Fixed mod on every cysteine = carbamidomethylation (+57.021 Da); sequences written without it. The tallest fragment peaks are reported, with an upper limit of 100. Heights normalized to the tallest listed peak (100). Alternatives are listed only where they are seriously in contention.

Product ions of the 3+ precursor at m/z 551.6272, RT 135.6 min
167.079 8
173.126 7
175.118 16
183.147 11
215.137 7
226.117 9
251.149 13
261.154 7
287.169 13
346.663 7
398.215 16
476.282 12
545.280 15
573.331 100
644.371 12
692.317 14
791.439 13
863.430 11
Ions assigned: 175.118 (y1 +R), 476.282 (y4 +LTS), 573.331 (y5 +P), 287.169 (y5^2+), 644.371 (y6 +A), 791.439 (y7 +F), 251.149 (b2 +LH), 398.215 (b3 +F), 545.280 (b4 +F), 692.317 (b5 +M[Oxidation]), 346.663 (b5^2+), 215.137 (int(LT))
Best hit: LHFFM[Oxidation]LGFAPLTSR
Confidence in the match: 99%
Mods: oxidation on M5 | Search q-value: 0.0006

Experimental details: The proteins were cleaved with trypsin. Instrument = Q Exactive.